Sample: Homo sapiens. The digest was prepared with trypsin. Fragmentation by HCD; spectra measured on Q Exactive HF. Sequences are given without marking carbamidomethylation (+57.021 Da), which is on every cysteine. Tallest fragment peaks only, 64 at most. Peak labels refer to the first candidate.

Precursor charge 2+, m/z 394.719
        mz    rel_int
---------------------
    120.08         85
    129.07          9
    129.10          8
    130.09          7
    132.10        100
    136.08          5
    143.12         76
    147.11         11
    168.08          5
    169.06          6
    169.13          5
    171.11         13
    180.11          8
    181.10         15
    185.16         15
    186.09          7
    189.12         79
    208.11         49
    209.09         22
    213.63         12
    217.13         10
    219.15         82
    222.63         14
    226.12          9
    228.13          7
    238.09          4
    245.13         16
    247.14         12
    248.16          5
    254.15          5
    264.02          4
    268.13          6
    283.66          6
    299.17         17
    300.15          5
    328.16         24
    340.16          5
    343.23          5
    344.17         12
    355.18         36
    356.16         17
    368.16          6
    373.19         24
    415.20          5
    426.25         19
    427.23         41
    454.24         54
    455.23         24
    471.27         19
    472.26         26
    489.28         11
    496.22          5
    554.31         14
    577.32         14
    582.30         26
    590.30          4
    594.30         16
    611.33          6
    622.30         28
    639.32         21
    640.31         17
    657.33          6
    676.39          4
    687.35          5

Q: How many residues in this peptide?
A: The peptide has 7 residues.

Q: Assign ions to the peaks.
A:
y(1) +L: 132.10
y(2) +G: 189.12
b(2) +QP: 226.12
b(3) +F: 373.19
b(4) +V: 472.26
b(6) +QG: 657.33
y(2)-H2O: 171.11
y(3)-H2O: 299.17
y(3)-NH3: 300.15
b(2)-H2O: 208.11
b(2)-NH3: 209.09
b(3)-H2O: 355.18
b(3)-NH3: 356.16
b(4)-H2O: 454.24
b(5)-H2O: 582.30
b(6)-H2O: 639.32
b(6)-NH3: 640.31
int(QG): 186.09
int(PF-CO): 217.13
int(FV-CO): 219.15
int(VQ): 228.13
int(PF): 245.13
int(FV): 247.14
immonium F: 120.08

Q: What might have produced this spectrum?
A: QPFVQGL 0.98

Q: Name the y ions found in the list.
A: y1 and y2.

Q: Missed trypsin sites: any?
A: Missed cleavages: none.

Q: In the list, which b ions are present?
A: b2, b3, b4 and b6.

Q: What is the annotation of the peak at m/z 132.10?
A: m/z 132.10 is assigned as y(1), that is, the last residue (L), charge 1+.